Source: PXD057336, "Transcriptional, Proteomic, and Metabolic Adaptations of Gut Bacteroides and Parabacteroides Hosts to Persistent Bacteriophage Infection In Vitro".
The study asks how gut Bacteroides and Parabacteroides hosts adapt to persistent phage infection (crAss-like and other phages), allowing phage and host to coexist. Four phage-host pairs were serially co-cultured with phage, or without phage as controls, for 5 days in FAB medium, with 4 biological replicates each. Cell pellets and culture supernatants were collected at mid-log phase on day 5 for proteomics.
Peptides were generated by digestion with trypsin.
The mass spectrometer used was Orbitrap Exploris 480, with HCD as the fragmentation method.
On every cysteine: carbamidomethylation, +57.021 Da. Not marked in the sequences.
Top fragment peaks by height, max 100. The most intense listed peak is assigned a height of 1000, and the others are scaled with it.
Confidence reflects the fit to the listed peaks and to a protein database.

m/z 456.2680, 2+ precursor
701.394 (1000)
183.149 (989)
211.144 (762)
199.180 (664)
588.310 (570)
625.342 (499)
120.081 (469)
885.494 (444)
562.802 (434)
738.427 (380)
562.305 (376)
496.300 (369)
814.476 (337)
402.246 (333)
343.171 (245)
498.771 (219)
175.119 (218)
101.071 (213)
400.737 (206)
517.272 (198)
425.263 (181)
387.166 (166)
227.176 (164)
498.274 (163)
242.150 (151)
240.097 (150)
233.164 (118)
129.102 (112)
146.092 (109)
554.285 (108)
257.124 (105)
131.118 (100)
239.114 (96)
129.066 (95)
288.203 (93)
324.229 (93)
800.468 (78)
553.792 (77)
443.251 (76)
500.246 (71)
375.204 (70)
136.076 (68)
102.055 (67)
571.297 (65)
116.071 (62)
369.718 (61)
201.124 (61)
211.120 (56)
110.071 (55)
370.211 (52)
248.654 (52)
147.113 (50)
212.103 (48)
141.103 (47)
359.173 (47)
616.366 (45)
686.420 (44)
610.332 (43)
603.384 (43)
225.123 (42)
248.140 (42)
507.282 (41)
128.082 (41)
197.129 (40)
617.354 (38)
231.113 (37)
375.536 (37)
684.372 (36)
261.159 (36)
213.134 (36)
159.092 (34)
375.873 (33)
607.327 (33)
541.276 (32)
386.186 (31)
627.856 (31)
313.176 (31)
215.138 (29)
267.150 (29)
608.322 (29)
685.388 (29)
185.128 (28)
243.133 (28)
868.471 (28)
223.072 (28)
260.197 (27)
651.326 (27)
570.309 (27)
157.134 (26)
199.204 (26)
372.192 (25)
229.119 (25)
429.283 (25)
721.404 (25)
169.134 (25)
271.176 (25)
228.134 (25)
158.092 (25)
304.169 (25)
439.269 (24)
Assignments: 175.119 y1 +R; 288.203 y2 +L; 402.246 y4 +GG; 517.272 y5 +D; 588.310 y6 +A; 701.394 y7 +I; 814.476 y8 +L; 211.144 b2 +PL; 324.229 b3 +I; 158.092 y1-NH3; 271.176 y2-NH3; 500.246 y5-NH3; 684.372 y7-NH3; 183.149 a2; 228.134 int GGL
Sequence: PLIADGGLR
Est. probability: 0.99
PTMs: none
Elemental formula: C40H70N12O12
Calculated monoisotopic mass: 910.5236 Da
Error: -2.4 ppm
Backbone bonds with an ion: 7 of 8
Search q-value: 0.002
Observed mass: 910.521 Da
Termini: one end was not made by the enzyme